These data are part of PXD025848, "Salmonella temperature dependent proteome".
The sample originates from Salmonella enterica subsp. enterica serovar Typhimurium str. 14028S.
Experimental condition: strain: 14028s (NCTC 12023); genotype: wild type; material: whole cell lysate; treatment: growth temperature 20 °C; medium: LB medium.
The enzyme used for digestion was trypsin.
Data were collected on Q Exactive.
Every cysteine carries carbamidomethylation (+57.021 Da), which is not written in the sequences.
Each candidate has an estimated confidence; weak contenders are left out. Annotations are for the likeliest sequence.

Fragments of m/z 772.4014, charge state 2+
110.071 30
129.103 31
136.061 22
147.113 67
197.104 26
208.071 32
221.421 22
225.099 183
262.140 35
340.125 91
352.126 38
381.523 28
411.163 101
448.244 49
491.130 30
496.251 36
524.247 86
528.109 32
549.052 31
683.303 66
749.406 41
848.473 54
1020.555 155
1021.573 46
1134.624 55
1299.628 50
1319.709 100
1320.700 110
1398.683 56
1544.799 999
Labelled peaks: 147.113 y1, 262.140 y2, 448.244 y4, 749.406 y7, 848.473 y8, 1020.555 y10, 1319.709 y13, 225.099 b2, 340.125 b3, 411.163 b4, 524.247 b5, 129.103 y1-H2O, 197.104 a2, 496.251 a5, 110.071 Imm-H
Interpretation: SHDALTAVTSLSVDK
Assignment confidence: almost certain
Formula: C65H110N18O25; Monoisotopic mass: 1542.7890 Da; Mass error: -0.5 ppm; Cleavages seen: 9 of 14; From protein: Large ribosomal subunit protein bL32 (rpmF, P0A7N6); Neutral mass: 1542.788 Da; Order taken from the database: S1-H2, T6-A7, T9-L11, S12-V13